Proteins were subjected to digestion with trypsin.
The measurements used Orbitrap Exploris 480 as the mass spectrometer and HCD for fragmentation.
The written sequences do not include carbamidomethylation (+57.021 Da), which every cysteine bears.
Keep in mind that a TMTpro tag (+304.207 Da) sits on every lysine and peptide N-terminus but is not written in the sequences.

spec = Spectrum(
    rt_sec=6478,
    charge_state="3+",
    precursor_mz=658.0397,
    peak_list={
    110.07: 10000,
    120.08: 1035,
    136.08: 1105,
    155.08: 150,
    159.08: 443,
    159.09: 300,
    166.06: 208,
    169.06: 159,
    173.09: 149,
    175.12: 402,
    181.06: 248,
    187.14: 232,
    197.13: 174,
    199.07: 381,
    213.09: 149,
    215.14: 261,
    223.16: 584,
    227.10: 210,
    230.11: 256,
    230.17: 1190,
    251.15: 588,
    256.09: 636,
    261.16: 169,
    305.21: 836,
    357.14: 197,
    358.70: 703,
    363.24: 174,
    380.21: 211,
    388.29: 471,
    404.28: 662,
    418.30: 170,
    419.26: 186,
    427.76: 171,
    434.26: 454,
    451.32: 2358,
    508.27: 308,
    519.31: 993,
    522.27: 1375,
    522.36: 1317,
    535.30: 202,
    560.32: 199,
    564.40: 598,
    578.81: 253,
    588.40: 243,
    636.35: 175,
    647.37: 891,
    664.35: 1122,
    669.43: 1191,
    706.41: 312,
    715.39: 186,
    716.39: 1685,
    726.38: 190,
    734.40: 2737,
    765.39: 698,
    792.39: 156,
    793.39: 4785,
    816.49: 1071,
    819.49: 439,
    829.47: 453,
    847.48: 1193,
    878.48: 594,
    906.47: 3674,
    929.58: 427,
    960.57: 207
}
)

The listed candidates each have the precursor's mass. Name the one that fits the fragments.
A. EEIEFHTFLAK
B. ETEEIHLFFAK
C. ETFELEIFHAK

(B)

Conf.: very high, 99%
Annotation:
ion	m/z
Imm-H	110.07
Imm-F	120.08
IH-CO internal	223.16
IH internal	251.15
LF internal	261.16
intact tag	305.21
b1	434.26
y1	451.32
b6 2+	522.27
y2	522.36
b2	535.30
b7 2+	578.81
a3	636.35
b3	664.35
y3	669.43
a4	765.39
b4	793.39
y4	816.49
a5	878.48
b5	906.47
y5	929.58